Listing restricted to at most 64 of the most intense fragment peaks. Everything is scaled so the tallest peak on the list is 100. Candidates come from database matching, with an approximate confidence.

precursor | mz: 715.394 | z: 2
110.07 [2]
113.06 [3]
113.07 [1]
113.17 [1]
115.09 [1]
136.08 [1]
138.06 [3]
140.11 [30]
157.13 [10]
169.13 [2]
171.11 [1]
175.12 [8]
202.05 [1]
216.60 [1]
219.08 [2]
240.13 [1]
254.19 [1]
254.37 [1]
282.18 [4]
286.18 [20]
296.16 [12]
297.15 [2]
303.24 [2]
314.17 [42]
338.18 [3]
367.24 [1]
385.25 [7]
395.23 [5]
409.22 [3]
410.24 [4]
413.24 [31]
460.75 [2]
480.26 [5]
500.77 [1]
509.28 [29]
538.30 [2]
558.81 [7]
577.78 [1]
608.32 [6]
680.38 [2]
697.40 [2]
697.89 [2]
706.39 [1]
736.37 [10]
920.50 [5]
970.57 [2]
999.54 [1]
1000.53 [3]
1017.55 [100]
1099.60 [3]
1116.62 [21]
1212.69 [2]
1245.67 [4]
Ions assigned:
y1 +R	175.12
y2 +Y	338.18
y3 +A	409.22
y4 +A	480.26
y5 +Q	608.32
y6 +Q	736.37
y7 +K(+56.03)	920.50
y7^2+	460.75
y8 +P	1017.55
y8^2+	509.28
y9 +V	1116.62
y9^2+	558.81
y10 +E	1245.67
b2 +K(+56.03)E	314.17
b3 +V	413.24
y8-NH3	1000.53
y8-NH3^2+	500.77
y9-NH3	1099.60
b2-H2O	296.16
b2-NH3	297.15
b3-H2O	395.23
b9-NH3^2+	538.30
a1	157.13
a2	286.18
a3	385.25
precursor-H2O^2+	706.39
int PK(+56.03)-CO	254.19
int PK(+56.03)	282.18
int PK(+56.03)Q	410.24
int PK(+56.03)QQAA	680.38
imm Y	136.08
Sequences that fit:
#1 K(+56.03)EVPK(+56.03)QQAAYR: 0.85
#2 other: 0.15
Modified residues: propionylation on K1 and propionylation on K5
Chemical formula: C64H104N18O19
Bonds covered: 10 of 10
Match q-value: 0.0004
Taxon: Homo sapiens

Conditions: Species sampled: Homo sapiens. Sample details: strain: U2OS; material: cells (histone gel bands from total extract). The proteins underwent trypsin digestion. The instrument was Q Exactive HF, and the fragmentation method was HCD.